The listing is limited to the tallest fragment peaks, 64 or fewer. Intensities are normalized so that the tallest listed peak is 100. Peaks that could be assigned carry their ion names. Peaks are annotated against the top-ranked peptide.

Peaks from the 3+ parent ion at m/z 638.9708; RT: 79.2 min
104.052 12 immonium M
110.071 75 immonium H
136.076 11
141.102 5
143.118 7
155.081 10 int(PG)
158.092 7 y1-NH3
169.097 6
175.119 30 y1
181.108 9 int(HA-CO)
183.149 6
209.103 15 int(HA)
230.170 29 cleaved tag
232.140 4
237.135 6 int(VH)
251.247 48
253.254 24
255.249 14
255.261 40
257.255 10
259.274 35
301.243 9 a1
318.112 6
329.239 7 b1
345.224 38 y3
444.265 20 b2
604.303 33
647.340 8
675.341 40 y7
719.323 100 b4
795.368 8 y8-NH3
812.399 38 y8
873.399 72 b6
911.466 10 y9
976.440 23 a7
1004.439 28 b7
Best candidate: (tmt)-VDC(cam)DPGMVHASGDGLR
Estimated confidence: secure, 99%
Modified residues: a TMT 6/10/11-plex tag on the N-terminus and carbamidomethylation on C3
Elemental formula: C75[13C]4H128N23[15N]O27S2
Intensity explained: 70%
Cleavages seen: 9 of 15
Protein: Calponin-homology (CH) domain-containing protein (MGAL_10B092334B, A0A8B6CEG0)
Position in protein: 2509-2524
Species: Mytilus galloprovincialis
Observed mass: 1913.891 Da

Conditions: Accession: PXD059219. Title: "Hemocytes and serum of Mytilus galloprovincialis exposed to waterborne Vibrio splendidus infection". The sample originates from Mytilus galloprovincialis. The sample: run type: fraction series; material: hemocytes; tmt mix: 5 control and 5 Vibrio splendidus infected pools; fraction: high pH fraction 4. The digest was prepared with trypsin. Measurements were performed with LTQ Orbitrap Elite as the instrument.